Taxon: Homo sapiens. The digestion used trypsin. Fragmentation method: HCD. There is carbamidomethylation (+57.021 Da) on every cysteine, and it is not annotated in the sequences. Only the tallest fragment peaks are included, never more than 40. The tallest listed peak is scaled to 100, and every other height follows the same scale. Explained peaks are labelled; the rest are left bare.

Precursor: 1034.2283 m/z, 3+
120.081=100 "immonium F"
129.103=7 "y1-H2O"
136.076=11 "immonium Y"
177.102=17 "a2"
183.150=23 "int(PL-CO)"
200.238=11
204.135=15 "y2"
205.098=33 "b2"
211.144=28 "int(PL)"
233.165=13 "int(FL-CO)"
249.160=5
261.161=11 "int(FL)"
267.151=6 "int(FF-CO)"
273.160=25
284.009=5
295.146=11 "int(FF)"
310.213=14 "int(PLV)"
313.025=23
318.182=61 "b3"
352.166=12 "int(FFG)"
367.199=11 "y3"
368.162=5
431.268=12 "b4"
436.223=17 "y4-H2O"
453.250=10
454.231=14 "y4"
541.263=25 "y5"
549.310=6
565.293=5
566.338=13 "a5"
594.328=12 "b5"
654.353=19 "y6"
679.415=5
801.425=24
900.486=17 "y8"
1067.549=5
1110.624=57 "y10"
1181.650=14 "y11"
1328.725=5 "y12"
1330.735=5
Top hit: GFLLYLSGNVIMFFGLFAPLVFLSSYGK
Probability correct: 0.99
Calculated monoisotopic mass: 3099.6548 Da; Share of listed intensity explained: 81%; Bond coverage: 13 of 27; Observed mass: 3099.663 Da; Order not shown by the fragments: G1-F2, L6-L16, P19-L20, V21-F22, G27-K28